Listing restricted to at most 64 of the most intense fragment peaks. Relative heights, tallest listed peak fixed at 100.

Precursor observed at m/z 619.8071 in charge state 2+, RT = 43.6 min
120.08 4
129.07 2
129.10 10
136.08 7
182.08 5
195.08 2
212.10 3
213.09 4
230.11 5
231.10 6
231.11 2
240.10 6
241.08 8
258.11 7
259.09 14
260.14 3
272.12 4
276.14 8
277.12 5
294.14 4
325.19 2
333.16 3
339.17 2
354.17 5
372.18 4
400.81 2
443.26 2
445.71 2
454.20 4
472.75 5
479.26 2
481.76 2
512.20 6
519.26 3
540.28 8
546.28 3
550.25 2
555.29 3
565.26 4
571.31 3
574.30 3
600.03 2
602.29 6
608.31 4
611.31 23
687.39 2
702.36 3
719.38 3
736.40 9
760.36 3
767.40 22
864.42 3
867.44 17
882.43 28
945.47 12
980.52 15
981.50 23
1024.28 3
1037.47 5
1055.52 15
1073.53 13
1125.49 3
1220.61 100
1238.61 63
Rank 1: EEIMKEGKQF
Est. probability: 0.99
PTMs: none; Theoretical neutral mass: 1237.6013 Da; Intensity explained: 40%; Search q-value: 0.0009; From protein: Acyl-coenzyme A diphosphatase NUDT19 (NUDT19, A8MXV4); Taxon: Homo sapiens; Precursor neutral mass: 1237.600 Da; Order not shown by the fragments: G7-K8
What each peak is: 120.08: imm(F) | 231.10: a2 | 241.08: b2-H2O | 259.09: b2 | 276.14: y2-H2O | 277.12: y2-NH3 | 294.14: y2 | 354.17: b3-H2O | 372.18: b3 | 443.26: KEGK internal | 479.26: y4 | 546.28: y9-H2O++ | 555.29: y9++ | 608.31: y5 | 719.38: y6-NH3 | 736.40: y6 | 760.36: b6 | 867.44: y7 | 945.47: b8 | 980.52: y8 | 1055.52: b9-H2O | 1073.53: b9 | 1238.61: parent

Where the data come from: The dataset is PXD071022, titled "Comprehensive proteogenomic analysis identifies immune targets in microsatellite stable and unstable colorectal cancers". The specimen is from Homo sapiens. Recorded for this sample: material: primary tumor tissue (colon); clinical group: colorectal signet ring cell carcinoma; extract: HLA class I peptides (W6/32 immunoprecipitation). Digestion enzyme: none used. Acquisition instrument: Orbitrap Ascend.